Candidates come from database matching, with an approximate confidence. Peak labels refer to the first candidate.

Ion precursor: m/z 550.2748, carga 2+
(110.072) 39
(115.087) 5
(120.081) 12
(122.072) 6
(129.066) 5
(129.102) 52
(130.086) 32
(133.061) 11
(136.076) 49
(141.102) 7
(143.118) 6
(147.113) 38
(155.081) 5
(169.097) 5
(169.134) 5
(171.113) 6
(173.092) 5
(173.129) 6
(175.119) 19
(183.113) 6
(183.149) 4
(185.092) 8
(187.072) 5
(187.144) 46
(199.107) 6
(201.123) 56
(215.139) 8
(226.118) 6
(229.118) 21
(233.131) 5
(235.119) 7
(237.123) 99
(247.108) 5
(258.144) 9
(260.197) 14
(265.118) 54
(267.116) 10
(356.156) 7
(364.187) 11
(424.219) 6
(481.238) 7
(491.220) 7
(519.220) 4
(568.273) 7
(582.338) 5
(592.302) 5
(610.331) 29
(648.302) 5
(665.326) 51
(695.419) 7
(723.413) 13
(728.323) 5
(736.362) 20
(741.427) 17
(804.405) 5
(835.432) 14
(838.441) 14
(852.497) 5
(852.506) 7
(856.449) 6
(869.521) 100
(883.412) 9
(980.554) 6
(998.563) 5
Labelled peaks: 129.102 -> y(1)-H2O+; 130.086 -> y(1)-NH3+; 136.076 -> imm Y; 147.113 -> y(1)+; 237.123 -> a(2)+; 247.108 -> b(2)-H2O+; 265.118 -> b(2)+; 356.156 -> int(PSGN); 364.187 -> b(3)+; 424.219 -> y(3)+; 481.238 -> y(4)+; 519.220 -> int(PSGNY); 568.273 -> y(5)+; 648.302 -> y(6)-NH3+; 665.326 -> y(6)+; 736.362 -> y(7)+; 835.432 -> y(8)+
Matches: {"TYVAPSGNYK": "99%"}
Molecular formula: C50H74N12O16
Mass error: +0.4 ppm
Share of listed intensity explained: 44%
Backbone bonds with an ion: 7 of 9
Precursor neutral mass: 1098.535 Da
Cleavage: one end was not made by the enzyme
Residues the ladder does not order: T1-Y2, N8-Y9

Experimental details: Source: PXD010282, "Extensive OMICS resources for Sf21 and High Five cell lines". The study covers Spodoptera frugiperda and Trichoplusia ni. Recorded for this sample: strain: Sf21; material: cells; extract: tryptic peptides, high pH reversed-phase prefractionated; method: MaxQuant Andromeda peak list, HCD FTMS. Digestion was done with trypsin. The software merged each recognised isotope cluster into one peak at charge 1.